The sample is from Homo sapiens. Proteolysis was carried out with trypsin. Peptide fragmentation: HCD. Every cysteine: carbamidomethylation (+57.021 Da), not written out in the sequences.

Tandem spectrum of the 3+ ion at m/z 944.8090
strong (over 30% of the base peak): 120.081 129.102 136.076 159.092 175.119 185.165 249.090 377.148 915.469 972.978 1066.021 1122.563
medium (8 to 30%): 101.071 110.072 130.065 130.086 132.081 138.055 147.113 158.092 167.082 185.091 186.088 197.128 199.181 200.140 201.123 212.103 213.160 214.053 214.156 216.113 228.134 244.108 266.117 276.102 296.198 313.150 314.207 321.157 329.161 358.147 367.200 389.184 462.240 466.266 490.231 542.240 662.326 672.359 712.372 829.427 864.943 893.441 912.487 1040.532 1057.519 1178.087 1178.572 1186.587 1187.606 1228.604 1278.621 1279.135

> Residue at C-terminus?
Residue: arginine (R).

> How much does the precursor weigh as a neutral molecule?
The value is 2831.405 Da, the product of (m/z − 1.00728) and 3.

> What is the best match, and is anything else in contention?
LVTM[+15.9949]QIWDTAGQERFQSLGVAFYR 0.99

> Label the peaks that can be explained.
y1 +R (175.119) | y6 (712.372) | y8 +SL (912.487) | y9 +Q (1040.532) | y10 +F (1187.606) | y11++ +R (672.359) | y14++ +GQE (829.427) | y15++ +A (864.943) | y16++ +T (915.469) | y17++ +D (972.978) | y18++ +W (1066.021) | y19++ +I (1122.563) | y20++ +Q (1186.587) | b2 +LV (213.160) | b3 +T (314.207) | y1-NH3 (158.092) | y2-NH3 (321.157) | y18-NH3++ (1057.519) | y20-NH3++ (1178.087) | b3-H2O (296.198) | a2 (185.165) | int GQ (186.088) | int VT (201.123) | int GVA (228.134) | int TM[+15.9949] (249.090) | int M[+15.9949]Q (276.102) | int TM[+15.9949]Q (377.148) | int M[+15.9949]QI (389.184) | int TM[+15.9949]QI (490.231) | imm. Q (101.071) | imm. F (120.081) | imm. Y (136.076) | imm. W (159.092)

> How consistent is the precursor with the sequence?
Error -0.5 ppm vs. calculated m/z 944.8094.

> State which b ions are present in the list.
b2 and b3.

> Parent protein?
Ras-related protein Rab-7a (RAB7A, P51149), residues 56 to 79.

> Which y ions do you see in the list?
y1, y6, y8, y9, y10, y11, y14, y15, y16, y17, y18, y19 and y20.